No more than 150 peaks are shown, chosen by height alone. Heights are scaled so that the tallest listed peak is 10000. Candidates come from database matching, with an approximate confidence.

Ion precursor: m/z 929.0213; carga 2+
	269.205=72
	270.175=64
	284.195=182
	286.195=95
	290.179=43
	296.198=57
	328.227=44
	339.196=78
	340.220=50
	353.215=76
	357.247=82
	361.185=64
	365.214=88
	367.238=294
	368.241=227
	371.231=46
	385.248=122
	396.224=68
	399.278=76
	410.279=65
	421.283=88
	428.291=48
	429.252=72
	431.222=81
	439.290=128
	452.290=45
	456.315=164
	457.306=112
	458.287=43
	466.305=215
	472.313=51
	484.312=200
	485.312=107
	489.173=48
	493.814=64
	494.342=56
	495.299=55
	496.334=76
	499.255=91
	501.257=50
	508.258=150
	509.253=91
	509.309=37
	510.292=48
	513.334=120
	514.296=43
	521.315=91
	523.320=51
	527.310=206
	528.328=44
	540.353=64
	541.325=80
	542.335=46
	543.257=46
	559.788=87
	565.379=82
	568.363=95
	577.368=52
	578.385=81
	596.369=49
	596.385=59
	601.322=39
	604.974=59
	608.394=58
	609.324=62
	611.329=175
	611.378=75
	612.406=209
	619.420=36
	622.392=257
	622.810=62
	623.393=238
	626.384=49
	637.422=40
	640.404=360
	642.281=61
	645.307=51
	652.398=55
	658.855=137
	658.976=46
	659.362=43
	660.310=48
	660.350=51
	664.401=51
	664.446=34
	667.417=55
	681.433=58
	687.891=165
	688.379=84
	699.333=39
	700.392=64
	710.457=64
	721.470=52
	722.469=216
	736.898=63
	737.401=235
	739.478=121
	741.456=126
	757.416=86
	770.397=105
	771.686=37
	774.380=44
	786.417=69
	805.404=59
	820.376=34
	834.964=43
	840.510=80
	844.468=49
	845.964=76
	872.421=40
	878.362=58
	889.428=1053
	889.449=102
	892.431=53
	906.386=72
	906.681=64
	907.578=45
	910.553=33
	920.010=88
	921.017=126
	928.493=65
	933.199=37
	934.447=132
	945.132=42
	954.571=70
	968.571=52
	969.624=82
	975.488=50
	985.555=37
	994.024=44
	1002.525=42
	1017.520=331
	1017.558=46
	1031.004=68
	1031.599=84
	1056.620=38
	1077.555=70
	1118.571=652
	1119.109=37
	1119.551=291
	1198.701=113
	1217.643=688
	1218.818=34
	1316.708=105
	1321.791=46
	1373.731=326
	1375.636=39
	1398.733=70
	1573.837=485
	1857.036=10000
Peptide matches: {"GILTVGVVTKPFHFEGR": "near certain"}
PTMs: none | Formula: C87H137N23O22 | Protein: Cell division protein FtsZ (ftsZ, B8H080) | Precursor neutral mass: 1856.028 Da
Peak identities: 284.195 [b3], 357.247 [a4], 361.185 [y3], 367.238 [b4-H2O], 371.231 [internal-LTVG], 385.248 [b4], 456.315 [a5], 466.305 [b5-H2O], 484.312 [b5], 485.312 [b5 isotope], 508.258 [y4], 523.320 [b6-H2O], 541.325 [b6], 559.788 [y9++], 609.324 [y10++], 612.406 [a7], 622.392 [b7-H2O], 640.404 [b7], 645.307 [y5], 658.855 [y11++], 659.362 [y11++ isotope], 721.470 [b8-H2O], 736.898 [y13++], 739.478 [b8], 774.380 [y6-H2O], 834.964 [y15-H2O++], 840.510 [b9], 889.428 [y7], 920.010 [precursor-H2O++], 1017.520 [y8], 1118.571 [y9], 1217.643 [y10], 1316.708 [y11], 1373.731 [y12], 1573.837 [y14], 1857.036 [precursor]

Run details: The sample was prepared from Caulobacter vibrioides NA1000. Sample details: strain: NA1000; material: whole cells. Proteins were subjected to digestion with trypsin. Which instrument? timsTOF Pro.